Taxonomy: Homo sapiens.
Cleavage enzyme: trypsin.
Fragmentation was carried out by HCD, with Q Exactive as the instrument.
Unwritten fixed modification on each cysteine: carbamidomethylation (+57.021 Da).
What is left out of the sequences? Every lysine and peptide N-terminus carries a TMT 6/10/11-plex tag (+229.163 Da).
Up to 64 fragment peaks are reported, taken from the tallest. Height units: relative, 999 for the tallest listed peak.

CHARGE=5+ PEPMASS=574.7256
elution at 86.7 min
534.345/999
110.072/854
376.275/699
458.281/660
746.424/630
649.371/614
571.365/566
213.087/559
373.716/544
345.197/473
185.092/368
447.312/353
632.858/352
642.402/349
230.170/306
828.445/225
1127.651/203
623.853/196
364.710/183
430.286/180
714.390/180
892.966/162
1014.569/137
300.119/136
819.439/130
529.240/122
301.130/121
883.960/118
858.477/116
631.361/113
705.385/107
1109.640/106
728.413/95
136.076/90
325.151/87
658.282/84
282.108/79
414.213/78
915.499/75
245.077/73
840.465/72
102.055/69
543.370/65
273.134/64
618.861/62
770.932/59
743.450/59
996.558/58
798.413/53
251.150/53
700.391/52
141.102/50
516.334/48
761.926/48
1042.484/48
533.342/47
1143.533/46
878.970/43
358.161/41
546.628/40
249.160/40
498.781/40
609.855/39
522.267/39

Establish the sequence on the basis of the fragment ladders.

Precursor m/z 574.7256, charge 5+, neutral mass 2868.592 Da.

y ladder from the C-terminus, baseline water + proton = 19.018:
y1 376.275: +357.257 = K(+229.16)
y2 447.312: +71.037 = A
y3 534.345: +87.033 = S
y4 649.371: +115.026 = D
y5 746.424: +97.053 = P
The last y ion falls 2123.17 short of MH+, which corresponds to a stretch of undetermined residues

Beginning at a proton (1.007), read the b ions from the N-terminus:
b1 345.197: +344.190 = D with the terminal +229.16
b2 458.281: +113.084 = L/I
b3 571.365: +113.084 = L/I
b4 642.402: +71.037 = A
b5 743.450: +101.048 = T
b6 858.477: +115.027 = possibly D
b7 915.499: +57.022 = G
b8 1014.569: +99.070 = V
b9 1127.651: +113.082 = L/I

Joining the ladders at b 1127.651 and y 746.424: 996.53 = a stretch of undetermined residues

From these steps alone: DLLAT<115.027>GVL<996.53>PDSAK. Any L could be I.

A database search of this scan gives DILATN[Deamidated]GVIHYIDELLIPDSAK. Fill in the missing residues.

- N[Deamidated]: calculated 115.027, observed 115.027
- HYIDELLI: calculated 996.528, observed 996.53
Its calculated mass is 2868.589 Da, and the precursor gives 2868.592.

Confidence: 99%
Assigned peaks: {"y1": 376.275, "y2": 447.312, "y3": 534.345, "y4": 649.371, "y5": 746.424, "y5²⁺": 373.716, "b1": 345.197, "b2": 458.281, "b3": 571.365, "b4": 642.402, "b5": 743.450, "b6": 858.477, "b7": 915.499, "b8": 1014.569, "b9": 1127.651, "b10²⁺": 632.858, "b11²⁺": 714.390, "b12²⁺": 770.932, "b13²⁺": 828.445, "b14²⁺": 892.966, "y3-H2O": 516.334, "y4-H2O": 631.361, "y5-H2O": 728.413, "y5-H2O²⁺": 364.710, "b6-H2O": 840.465, "b8-H2O": 996.558, "b9-H2O": 1109.640, "b10-H2O²⁺": 623.853, "b11-H2O²⁺": 705.385, "b12-H2O²⁺": 761.926, "b13-H2O²⁺": 819.439, "b14-H2O²⁺": 883.960, "a2": 430.286, "a3": 543.370, "int PD-CO": 185.092, "int PD": 213.087, "int DE": 245.077, "int IH": 251.150, "int HY-CO": 273.134, "int PDS-H2O": 282.108, "int PDS": 300.119, "int HY": 301.130, "int IDE": 358.161, "int IHY": 414.213, "int HYID": 529.240, "immonium E": 102.055, "immonium H": 110.072, "immonium Y": 136.076, "whole tag": 230.170}